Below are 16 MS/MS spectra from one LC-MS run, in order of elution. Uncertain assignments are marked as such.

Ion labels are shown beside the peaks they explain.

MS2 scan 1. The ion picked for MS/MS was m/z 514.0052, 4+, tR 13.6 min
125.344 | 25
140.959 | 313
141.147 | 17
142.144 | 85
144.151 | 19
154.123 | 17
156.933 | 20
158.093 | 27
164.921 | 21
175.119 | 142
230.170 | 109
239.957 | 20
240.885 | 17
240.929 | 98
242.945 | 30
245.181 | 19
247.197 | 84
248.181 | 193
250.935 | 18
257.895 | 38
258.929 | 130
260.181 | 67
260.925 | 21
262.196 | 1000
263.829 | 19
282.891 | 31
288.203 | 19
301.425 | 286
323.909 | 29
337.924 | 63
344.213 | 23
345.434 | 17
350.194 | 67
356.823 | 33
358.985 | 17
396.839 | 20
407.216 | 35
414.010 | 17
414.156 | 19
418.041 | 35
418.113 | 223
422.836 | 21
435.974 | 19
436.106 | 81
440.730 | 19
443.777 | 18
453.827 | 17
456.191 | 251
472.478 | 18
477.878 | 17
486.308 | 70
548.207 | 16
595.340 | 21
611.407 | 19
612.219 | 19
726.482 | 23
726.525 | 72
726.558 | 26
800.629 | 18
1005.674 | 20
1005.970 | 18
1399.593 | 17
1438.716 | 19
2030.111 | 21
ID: no reliable match

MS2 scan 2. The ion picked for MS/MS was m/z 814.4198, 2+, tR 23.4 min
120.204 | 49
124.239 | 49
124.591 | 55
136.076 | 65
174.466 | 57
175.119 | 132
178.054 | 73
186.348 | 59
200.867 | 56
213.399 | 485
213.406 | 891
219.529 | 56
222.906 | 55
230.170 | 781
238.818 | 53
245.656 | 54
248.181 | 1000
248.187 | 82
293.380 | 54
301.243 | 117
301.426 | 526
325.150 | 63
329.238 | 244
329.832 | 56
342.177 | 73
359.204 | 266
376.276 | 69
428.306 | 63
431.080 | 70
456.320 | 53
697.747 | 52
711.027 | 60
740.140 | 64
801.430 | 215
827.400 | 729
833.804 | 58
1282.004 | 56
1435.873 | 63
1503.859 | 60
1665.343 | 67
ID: unidentified

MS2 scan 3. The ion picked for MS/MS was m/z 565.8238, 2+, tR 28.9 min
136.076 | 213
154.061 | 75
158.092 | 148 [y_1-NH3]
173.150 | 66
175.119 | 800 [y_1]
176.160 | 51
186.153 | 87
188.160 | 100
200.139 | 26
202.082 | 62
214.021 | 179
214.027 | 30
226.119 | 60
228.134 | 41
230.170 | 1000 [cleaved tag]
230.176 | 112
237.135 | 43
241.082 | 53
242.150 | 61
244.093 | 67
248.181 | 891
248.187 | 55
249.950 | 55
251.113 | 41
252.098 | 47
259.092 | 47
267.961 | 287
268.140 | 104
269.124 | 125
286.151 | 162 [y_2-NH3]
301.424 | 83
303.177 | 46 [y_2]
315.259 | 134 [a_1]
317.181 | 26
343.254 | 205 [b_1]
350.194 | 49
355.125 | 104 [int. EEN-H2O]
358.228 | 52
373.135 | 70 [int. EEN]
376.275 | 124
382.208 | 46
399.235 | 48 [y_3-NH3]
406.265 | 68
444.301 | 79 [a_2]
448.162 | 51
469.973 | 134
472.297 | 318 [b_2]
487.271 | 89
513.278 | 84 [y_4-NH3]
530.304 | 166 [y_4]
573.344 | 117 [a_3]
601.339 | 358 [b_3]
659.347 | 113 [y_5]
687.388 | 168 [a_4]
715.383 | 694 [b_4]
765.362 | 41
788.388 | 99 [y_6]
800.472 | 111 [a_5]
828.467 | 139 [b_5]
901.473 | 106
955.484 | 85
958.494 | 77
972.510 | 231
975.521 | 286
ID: (tmt)-LEENLQR, probability 0.90
Protein: Cilia- and flagella-associated protein 141 (Cfap141, Q9D9D9)
Position in protein: 9-15
Species: Mus musculus

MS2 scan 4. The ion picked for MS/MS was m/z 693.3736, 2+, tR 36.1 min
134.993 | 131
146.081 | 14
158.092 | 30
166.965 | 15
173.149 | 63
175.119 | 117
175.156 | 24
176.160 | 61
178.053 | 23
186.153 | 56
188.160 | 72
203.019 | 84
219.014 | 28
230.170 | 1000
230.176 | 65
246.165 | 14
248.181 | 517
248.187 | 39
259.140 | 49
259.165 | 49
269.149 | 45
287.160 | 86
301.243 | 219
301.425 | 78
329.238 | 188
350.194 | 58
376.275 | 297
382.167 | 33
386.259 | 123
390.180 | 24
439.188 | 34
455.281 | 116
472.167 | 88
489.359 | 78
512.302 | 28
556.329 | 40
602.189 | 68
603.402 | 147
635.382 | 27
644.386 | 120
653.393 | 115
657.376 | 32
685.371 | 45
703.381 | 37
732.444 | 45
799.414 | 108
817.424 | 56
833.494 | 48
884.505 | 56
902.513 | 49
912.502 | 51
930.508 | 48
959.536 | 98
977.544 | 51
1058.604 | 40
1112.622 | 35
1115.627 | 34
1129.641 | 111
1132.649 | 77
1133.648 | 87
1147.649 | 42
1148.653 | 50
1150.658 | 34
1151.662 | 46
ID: not identified

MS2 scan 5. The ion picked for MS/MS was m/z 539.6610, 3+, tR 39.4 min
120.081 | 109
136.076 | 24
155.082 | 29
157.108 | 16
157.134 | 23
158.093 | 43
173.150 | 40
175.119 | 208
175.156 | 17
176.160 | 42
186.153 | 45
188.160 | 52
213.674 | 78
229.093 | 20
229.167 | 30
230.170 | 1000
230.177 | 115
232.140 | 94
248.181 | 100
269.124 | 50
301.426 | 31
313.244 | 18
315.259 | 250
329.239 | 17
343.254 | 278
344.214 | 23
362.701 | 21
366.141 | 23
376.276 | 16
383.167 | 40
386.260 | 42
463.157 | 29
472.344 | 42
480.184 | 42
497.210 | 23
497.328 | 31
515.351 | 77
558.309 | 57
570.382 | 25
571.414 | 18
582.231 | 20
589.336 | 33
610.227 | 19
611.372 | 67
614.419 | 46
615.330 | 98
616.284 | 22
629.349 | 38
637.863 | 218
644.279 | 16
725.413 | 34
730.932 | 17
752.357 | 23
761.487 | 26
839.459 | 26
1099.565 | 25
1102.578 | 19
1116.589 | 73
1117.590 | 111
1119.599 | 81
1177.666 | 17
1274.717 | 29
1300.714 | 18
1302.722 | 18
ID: not identified

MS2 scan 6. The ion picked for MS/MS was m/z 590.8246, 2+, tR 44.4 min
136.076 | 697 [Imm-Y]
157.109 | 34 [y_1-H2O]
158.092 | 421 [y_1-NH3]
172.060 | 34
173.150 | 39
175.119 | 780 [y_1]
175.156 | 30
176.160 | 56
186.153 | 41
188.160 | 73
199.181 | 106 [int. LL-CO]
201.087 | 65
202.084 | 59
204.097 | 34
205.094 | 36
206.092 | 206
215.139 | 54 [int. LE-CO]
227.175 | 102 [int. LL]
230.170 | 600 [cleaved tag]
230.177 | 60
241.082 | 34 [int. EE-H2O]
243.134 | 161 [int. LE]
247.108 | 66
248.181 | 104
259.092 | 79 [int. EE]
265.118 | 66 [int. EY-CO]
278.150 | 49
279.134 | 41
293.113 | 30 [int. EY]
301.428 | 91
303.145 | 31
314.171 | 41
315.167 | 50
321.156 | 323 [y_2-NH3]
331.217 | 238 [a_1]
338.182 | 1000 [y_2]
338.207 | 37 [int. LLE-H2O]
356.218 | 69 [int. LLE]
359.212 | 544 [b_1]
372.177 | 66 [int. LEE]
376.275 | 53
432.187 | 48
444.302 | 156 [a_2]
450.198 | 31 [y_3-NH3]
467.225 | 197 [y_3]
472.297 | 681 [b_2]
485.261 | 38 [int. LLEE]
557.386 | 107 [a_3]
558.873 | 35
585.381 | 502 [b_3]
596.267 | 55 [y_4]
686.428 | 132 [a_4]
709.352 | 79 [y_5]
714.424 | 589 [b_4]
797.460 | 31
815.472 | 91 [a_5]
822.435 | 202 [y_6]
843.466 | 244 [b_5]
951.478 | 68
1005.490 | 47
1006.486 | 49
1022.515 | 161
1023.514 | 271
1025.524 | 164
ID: (tmt)-ELLEEYR, probability 0.90
Protein: YjeF N-terminal domain-containing protein 3 (Yjefn3, F6W8I0)
Position in protein: 32-38
Species: Mus musculus

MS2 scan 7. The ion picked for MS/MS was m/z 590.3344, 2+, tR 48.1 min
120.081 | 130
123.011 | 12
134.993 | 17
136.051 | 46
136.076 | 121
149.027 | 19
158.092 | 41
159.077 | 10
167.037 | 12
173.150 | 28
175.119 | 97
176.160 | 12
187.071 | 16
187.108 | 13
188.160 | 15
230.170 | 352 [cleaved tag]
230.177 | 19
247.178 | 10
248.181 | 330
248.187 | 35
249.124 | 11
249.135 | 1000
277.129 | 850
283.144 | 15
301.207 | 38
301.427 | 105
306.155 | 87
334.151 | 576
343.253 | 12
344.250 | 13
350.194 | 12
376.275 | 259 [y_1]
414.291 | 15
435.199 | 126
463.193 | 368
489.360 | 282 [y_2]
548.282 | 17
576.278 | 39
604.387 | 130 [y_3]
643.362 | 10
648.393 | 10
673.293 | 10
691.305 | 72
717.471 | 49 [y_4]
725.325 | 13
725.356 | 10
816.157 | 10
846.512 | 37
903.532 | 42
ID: (ac)-M(ox)ATTLDLK(tmt), probability 0.35

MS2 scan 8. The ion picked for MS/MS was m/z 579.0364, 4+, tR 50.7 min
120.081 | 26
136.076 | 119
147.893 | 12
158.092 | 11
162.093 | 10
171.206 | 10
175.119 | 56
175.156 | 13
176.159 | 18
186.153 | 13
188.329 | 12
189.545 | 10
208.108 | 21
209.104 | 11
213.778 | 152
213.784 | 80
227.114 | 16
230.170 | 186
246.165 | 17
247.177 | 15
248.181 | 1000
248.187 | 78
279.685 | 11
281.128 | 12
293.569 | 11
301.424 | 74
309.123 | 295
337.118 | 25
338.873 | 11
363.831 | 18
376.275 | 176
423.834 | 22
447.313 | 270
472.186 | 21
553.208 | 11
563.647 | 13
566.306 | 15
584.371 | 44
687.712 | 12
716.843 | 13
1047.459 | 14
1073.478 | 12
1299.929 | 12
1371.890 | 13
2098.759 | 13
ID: unidentified

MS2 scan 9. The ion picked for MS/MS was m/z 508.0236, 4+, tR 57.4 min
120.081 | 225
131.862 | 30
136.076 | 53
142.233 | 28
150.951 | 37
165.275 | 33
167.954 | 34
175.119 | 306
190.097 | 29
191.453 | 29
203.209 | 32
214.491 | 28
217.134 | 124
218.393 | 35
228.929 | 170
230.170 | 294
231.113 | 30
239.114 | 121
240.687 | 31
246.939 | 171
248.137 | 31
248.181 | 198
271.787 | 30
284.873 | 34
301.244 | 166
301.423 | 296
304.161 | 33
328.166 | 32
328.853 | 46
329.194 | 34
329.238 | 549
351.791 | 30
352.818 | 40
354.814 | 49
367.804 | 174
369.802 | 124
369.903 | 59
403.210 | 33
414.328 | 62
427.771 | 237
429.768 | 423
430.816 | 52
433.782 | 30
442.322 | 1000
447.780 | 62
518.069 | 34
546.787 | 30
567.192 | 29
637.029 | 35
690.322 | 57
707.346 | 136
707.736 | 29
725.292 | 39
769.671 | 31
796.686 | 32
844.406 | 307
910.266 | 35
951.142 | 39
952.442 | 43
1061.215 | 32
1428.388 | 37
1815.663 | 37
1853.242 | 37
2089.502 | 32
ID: no reliable match

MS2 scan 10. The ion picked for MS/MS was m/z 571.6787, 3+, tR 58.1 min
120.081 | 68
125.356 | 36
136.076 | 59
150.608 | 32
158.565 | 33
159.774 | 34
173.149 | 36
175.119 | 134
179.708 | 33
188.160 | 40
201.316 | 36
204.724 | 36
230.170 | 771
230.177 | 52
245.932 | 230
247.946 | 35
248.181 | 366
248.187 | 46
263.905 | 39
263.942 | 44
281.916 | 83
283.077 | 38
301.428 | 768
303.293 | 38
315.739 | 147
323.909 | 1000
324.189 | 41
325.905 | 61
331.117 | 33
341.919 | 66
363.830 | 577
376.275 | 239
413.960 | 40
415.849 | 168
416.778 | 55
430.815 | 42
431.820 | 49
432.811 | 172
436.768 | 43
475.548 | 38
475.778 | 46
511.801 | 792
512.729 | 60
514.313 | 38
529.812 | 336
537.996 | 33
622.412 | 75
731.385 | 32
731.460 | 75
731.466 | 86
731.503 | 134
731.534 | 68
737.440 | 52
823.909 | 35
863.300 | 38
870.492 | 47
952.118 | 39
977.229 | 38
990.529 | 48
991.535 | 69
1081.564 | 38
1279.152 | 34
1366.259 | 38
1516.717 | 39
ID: not identified

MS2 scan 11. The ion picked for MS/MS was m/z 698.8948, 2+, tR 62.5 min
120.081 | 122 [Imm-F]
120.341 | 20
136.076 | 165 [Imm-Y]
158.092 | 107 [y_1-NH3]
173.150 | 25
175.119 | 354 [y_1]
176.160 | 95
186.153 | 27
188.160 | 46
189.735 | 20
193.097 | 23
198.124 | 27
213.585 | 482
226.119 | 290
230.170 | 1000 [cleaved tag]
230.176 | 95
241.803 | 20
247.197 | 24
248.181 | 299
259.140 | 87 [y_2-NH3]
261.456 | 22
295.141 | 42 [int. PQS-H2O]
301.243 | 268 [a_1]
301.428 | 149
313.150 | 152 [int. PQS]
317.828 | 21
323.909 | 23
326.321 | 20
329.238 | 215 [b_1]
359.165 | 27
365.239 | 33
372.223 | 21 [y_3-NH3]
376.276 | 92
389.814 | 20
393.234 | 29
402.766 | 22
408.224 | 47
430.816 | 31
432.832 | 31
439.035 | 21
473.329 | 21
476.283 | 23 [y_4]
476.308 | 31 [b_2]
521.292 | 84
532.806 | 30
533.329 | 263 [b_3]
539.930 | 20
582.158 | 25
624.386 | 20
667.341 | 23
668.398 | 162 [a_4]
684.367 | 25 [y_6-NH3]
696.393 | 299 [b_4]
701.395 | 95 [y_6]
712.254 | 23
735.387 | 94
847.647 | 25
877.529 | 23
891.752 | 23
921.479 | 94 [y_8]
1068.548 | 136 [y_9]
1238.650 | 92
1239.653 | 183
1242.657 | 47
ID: (tmt)-VFGYPQSLTR, probability 0.90

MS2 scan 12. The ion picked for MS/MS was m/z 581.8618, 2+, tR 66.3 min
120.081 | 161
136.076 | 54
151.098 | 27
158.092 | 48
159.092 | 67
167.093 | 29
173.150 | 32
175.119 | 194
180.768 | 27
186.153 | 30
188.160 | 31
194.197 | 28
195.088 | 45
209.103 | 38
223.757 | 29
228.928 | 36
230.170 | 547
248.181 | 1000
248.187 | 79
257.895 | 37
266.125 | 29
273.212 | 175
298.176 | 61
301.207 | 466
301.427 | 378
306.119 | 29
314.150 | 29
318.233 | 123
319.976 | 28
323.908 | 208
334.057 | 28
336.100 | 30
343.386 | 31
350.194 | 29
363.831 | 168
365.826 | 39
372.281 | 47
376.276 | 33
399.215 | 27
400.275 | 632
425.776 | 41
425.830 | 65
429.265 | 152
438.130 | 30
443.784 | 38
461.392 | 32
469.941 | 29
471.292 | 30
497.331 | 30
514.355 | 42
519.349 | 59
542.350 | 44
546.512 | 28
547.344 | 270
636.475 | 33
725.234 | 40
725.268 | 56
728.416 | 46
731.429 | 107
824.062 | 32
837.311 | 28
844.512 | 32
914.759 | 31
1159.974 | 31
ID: no reliable match

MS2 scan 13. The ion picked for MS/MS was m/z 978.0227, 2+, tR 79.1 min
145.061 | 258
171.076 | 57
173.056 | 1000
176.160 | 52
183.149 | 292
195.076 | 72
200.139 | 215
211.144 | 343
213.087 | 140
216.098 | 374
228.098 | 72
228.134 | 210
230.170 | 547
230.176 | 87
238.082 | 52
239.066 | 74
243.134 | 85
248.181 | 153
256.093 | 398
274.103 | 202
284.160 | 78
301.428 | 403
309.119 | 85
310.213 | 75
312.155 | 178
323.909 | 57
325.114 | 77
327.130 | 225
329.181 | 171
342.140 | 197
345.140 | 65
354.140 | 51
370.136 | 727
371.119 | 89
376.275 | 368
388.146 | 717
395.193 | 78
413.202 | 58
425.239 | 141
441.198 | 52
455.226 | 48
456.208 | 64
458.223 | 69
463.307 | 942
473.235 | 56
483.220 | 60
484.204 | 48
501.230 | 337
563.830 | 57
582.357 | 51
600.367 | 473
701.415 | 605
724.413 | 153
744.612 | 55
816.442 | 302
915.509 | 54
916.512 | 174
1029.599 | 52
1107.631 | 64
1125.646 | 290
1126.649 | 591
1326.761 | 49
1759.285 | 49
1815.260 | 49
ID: unassigned

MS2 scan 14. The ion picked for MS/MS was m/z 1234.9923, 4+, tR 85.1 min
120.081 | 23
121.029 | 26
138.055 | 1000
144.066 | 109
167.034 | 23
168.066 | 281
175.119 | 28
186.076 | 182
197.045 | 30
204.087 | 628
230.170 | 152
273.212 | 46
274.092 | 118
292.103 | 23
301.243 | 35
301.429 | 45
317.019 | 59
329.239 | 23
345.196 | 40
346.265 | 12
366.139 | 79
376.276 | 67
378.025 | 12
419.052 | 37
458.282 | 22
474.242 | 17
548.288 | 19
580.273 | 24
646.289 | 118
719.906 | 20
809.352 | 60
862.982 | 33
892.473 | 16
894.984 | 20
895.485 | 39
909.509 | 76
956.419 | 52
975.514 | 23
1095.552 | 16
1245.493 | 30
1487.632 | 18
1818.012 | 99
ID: none found

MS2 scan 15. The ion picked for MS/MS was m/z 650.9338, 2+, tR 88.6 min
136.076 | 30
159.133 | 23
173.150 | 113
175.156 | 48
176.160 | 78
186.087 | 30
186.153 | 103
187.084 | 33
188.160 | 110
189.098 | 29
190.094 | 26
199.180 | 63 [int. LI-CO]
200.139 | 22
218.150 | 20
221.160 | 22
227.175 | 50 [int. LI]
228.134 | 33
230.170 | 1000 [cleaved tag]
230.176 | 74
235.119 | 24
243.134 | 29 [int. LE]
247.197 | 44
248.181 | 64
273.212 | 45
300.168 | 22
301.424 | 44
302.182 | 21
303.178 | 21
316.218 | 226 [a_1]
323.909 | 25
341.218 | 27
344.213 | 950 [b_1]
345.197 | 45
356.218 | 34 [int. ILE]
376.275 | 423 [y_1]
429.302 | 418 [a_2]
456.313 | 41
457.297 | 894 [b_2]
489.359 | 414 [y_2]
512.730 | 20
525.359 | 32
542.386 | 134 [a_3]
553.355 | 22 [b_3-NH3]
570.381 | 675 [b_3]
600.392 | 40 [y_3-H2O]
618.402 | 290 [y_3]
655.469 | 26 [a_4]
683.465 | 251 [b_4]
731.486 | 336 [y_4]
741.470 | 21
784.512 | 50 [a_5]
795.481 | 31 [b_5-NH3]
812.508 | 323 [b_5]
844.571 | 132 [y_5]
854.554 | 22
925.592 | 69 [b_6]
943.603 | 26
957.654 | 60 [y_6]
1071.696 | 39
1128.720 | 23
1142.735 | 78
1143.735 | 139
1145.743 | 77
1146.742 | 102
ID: (tmt)-NLILELK(tmt), probability 0.90

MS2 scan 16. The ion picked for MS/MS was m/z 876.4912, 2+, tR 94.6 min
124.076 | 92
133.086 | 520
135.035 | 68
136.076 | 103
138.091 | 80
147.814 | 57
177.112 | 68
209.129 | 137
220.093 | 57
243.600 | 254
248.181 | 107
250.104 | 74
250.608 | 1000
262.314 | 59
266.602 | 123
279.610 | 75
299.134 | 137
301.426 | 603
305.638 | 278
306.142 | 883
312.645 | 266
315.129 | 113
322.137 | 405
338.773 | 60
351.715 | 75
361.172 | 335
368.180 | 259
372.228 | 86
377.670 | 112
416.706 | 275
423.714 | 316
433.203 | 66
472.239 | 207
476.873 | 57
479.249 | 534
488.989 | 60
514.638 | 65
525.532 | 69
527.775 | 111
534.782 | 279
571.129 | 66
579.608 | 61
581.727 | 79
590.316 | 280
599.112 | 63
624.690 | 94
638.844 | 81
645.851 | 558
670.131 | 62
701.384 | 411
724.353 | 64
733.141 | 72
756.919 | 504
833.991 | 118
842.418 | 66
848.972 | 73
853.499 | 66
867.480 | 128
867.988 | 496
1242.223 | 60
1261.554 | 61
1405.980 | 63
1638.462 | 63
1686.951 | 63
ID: no peptide assigned

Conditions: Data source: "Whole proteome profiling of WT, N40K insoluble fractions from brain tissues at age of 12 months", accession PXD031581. Sampled organism(s): Mus musculus. Recorded for this sample: run type: fraction series; material: hippocampus; time: 12 months of age; extract: RIPA-insoluble fraction (8 M urea, 2% SDS); tmt mix: wild type and N40K transgenic; fraction: 28. Proteins were digested with trypsin. Note that the data were acquired on Q Exactive HF with HCD fragmentation.